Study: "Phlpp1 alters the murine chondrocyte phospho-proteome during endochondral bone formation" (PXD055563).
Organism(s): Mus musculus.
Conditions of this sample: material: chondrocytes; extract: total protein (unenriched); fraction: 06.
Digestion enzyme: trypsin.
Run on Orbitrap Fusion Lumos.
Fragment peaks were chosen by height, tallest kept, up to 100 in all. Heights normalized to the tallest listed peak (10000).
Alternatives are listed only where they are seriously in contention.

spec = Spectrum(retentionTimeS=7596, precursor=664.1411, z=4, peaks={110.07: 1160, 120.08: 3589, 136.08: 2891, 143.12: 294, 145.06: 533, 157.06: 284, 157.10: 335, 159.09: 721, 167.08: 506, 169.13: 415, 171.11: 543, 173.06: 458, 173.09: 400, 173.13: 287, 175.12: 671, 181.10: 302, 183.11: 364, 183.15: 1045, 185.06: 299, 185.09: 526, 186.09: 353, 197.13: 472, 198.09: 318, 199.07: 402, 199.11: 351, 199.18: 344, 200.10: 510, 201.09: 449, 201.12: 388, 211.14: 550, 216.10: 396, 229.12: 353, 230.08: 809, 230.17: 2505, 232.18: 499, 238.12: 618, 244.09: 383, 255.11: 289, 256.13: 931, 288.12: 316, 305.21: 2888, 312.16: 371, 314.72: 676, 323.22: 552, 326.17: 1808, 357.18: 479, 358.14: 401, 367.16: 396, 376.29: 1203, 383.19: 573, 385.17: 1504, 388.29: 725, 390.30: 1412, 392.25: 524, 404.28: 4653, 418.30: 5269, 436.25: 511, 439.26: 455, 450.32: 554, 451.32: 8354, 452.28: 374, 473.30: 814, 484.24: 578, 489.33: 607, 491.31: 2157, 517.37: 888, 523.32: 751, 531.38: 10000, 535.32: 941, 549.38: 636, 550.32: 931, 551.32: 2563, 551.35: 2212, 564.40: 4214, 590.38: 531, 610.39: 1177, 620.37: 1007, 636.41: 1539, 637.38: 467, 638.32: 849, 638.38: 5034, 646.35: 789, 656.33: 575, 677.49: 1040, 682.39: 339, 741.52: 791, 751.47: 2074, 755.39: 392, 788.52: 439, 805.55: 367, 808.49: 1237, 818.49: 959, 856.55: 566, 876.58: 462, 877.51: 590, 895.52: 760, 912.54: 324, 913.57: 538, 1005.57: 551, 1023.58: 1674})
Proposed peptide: [TMTpro]-VSFLGSQPSAEVTAVAQLLK[TMTpro]
Reliability: 0.99
Other possibilities: none close
Cleavages seen: 12 of 19
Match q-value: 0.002
Organism: Mus musculus
Stretches of unproven order: P8-V15
Labelled peaks: y1 (451.32) | y2 (564.40) | y3 (677.49) | y4 (805.55) | y5 (876.58) | b1 (404.28) | b2 (491.31) | b3 (638.38) | b4 (751.47) | b5 (808.49) | b6 (895.52) | b7 (1023.58) | y4-NH3 (788.52) | b2-H2O (473.30) | b3-H2O (620.37) | b6-H2O (877.51) | b7-H2O (1005.57) | a1 (376.29) | a3 (610.39) | PSA-H2O internal (238.12) | PSA internal (256.13) | SAE internal (288.12) | PSAE internal (385.17) | PSAEV internal (484.24) | imm F (120.08) | cleaved tag (305.21)